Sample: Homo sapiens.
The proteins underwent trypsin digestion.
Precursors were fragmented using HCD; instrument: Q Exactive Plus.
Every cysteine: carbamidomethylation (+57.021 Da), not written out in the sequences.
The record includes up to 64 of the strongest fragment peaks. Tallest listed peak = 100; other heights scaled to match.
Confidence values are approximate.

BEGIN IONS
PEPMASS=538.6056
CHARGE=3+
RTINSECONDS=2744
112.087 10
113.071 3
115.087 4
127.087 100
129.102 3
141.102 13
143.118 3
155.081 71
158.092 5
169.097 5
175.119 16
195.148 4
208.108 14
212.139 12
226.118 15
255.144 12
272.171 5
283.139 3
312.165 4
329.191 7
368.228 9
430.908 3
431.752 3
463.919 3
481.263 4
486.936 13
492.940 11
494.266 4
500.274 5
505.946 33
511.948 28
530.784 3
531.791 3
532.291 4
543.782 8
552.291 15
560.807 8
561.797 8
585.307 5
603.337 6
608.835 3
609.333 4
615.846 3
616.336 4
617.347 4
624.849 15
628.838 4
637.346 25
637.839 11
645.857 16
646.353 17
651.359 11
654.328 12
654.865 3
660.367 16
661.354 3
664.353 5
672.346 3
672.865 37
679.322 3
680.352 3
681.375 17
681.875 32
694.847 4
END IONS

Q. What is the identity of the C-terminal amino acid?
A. Arginine, symbol R.

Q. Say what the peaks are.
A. {"y1": 175.119, "y2": 272.171, "y3": 329.191, "y5": 585.307, "y12 2+": 694.847, "b2": 155.081, "b3": 226.118, "b4": 283.139, "b9 2+": 431.752, "y1-NH3": 158.092, "y2-NH3": 255.144, "y3-NH3": 312.165, "y6-H3PO4": 654.328, "y10-H3PO4 2+": 560.807, "y11-H3PO4 2+": 617.347, "y12-H3PO4 2+": 645.857, "y13-H3PO4 2+": 681.375, "b3-H2O": 208.108, "b7-H2O": 532.291, "a2": 127.087, "p-H3PO4 3+": 505.946, "int PA-CO": 141.102, "int PA": 169.097, "imm(R-NH3)": 112.087}

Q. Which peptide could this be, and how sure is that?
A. GPAGLGPRRS(+79.97)QQGPR (99%)

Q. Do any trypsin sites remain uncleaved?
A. 2; cleavage was missed after R8 and R9.